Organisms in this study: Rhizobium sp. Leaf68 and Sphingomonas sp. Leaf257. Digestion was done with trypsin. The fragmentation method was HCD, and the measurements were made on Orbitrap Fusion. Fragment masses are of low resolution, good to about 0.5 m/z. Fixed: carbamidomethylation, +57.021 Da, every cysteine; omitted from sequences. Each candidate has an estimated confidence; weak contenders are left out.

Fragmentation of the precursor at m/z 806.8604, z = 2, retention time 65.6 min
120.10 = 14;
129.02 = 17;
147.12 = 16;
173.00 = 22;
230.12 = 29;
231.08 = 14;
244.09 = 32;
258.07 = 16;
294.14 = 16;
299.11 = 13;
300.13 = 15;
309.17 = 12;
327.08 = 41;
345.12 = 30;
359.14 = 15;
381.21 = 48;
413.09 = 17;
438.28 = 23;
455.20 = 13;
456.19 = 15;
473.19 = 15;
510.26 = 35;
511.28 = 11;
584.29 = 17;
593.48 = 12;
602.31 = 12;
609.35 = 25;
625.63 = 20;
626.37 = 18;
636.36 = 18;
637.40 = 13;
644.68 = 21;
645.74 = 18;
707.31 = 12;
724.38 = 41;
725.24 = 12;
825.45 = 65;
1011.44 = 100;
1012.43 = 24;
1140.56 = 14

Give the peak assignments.
1011.44 (y8), 825.45 (y7), 381.21 (y3), 724.38 (y6), 327.08 (b4-H2O), 510.26 (y4), 244.09 (b3), 345.12 (b4), 609.35 (y5), 1012.43 (y8 iso1), 173.00 (b2), 584.29 (b6-H2O), 129.02 (y1-H2O), 147.12 (y1), 294.14 (y2), 456.19 (b5-NH3), 473.19 (b5), 120.10 (immonium F), 1140.56 (y9), 455.20 (b5-H2O), 725.24 (y6 iso1), 707.31 (y6-NH3), 602.31 (b6), 511.28 (y4 iso1)

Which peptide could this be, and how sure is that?
GDATQEWTDVESFK
ID confidence: very high

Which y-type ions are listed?
y1, y2, y3, y4, y5, y6, y7, y8 and y9.

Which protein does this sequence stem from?
Catalase-peroxidase (katG, A0ABU5LLH5, Sphingomonas sanguinis), residues 561 to 574.

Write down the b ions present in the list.
b2, b3, b4, b5 and b6.